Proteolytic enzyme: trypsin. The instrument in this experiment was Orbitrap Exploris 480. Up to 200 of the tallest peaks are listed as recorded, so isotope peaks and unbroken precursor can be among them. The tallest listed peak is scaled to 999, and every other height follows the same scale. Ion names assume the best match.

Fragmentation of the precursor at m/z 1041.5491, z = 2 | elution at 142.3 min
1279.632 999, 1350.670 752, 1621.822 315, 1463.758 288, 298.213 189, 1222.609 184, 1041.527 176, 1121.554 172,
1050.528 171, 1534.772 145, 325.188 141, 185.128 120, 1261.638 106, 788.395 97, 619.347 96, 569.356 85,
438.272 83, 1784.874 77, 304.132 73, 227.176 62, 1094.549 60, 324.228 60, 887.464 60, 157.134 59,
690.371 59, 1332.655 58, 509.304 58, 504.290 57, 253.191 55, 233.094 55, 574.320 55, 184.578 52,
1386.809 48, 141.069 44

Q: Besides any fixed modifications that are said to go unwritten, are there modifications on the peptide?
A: No, none to report.

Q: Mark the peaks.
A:
788.40	y6
887.46	y7 +V
1050.53	y8 +Y
1121.55	y9 +A
1222.61	y10 +T
1279.63	y11 +G
1350.67	y12 +A
1463.76	y13 +L
1534.77	y14 +A
1621.82	y15 +S
1784.87	y16 +Y
185.13	b2 +AL
298.21	b3 +L
619.35	b6 +YSA
1261.64	y11-H2O
1332.66	y12-H2O
157.13	a2
227.18	int(LL)

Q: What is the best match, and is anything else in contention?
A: ALLYSALAGTAYVSYSLYR
Reliability: 0.99
Not ruled out: none

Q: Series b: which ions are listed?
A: b2, b3 and b6.